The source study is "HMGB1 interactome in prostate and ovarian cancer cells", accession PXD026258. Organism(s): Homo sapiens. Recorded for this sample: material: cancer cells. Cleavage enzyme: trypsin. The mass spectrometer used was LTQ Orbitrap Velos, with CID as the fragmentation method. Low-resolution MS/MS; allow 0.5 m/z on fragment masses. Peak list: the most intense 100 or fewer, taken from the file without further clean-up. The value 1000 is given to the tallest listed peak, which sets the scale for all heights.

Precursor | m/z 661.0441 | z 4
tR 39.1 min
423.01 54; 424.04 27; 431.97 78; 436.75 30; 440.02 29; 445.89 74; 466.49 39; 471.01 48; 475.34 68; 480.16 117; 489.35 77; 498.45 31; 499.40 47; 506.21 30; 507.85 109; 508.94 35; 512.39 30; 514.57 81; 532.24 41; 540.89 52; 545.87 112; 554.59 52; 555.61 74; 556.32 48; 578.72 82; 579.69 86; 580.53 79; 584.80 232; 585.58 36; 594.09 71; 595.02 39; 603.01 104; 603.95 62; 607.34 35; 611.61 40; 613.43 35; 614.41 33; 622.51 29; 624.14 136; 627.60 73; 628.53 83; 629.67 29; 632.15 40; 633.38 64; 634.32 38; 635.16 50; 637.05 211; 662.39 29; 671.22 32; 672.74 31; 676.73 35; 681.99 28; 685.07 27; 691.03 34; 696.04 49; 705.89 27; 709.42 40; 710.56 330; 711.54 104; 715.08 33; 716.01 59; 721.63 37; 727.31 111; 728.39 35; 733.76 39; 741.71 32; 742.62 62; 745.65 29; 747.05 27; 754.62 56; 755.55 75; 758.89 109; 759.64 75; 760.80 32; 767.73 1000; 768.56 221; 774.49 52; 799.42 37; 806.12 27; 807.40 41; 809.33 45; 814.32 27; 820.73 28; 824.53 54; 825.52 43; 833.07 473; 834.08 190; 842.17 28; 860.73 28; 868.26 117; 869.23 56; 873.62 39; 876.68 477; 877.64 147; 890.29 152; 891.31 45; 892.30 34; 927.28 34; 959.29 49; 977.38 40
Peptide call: GGHMDDGGYSMNFNMSSSRGPLPVK
Reliability: high
Modified residues: none
Error: -1.8 ppm
Explained intensity: 41%
Bonds covered: 7 of 24
Neutral mass: 2640.147 Da
Fragment assignments:
- 767.73: y14^2+
- 876.68: y16^2+
- 833.07: y15^2+
- 710.56: y13^2+
- 584.80: y16^3+
- 637.05: y12^2+
- 890.29: b9
- 480.16: b5-18
- 727.31: b8
- 514.57: y10^2+
- 891.31: b9 M+1
- 977.38: b10
- 728.39: b8 M+1